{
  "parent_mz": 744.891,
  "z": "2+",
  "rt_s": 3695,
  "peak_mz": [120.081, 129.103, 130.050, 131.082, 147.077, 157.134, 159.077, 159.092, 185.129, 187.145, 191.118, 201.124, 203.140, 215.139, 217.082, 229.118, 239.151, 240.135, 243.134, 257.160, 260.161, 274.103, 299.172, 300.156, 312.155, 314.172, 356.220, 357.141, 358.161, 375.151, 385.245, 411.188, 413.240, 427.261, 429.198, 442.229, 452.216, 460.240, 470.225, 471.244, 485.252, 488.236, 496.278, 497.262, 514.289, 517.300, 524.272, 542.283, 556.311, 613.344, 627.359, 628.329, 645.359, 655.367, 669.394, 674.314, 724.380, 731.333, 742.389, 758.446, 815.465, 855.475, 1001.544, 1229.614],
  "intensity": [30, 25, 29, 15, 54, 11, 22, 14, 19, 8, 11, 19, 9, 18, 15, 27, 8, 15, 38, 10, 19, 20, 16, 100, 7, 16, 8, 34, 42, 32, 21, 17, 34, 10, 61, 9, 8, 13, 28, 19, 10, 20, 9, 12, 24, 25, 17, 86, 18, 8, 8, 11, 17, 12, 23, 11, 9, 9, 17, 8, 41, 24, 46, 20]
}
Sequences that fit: {"SADTLWGIQKELQ": "99%"}
Mods: none
Calculated monoisotopic mass: 1487.7620 Da
Explained intensity: 49%
Bond coverage: 10 of 12
From protein: L-lactate dehydrogenase A chain (LDHA, P00338)
Protein's organism: Homo sapiens
Measured neutral mass: 1487.767 Da
Order not shown by the fragments: S1-A2, K10-E11
Annotated peaks: 130.050 [y1-NH3] | 131.082 [a2] | 147.077 [y1] | 159.077 [b2] | 159.092 [immonium W] | 187.145 [internal-TL-CO] | 215.139 [internal-TL] | 217.082 [internal-DT] | 243.134 [y2-NH3] | 257.160 [internal-QK] | 260.161 [y2] | 274.103 [b3] | 299.172 [internal-GIQ] | 357.141 [b4-H2O] | 375.151 [b4] | 460.240 [a5] | 470.225 [b5-H2O] | 485.252 [internal-WGIQ] | 488.236 [b5] | 517.300 [y4] | 542.283 [b10-NH3++] | 628.329 [y5-NH3] | 645.359 [y5] | 674.314 [b6] | 731.333 [b7] | 758.446 [y6] | 815.465 [y7] | 1001.544 [y8] | 1229.614 [b11]

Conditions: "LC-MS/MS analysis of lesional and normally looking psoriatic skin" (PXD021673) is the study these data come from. Source organism: Homo sapiens. Label-free proteomics of skin biopsies comparing lesional and normally looking (uninvolved) skin of plaque psoriasis patients with skin of healthy volunteers. Each patient gave a paired lesional and uninvolved biopsy; volunteers gave one biopsy each (5 per group). Differentially expressed proteins were examined for metabolic changes and estrogen-responsive proteins. Punch biopsies homogenised in liquid nitrogen, SDC lysis with TCEP/chloroacetamide, trypsin digestion, SDB-RPS StageTip cleanup; nano-LC on C18 column (55 min gradient), Q Exactive Plus DDA with HCD, label-free MaxQuant quantification. The sample: material: healthy skin; clinical group: healthy volunteer. Protease: trypsin. Spectra were acquired by HCD fragmentation.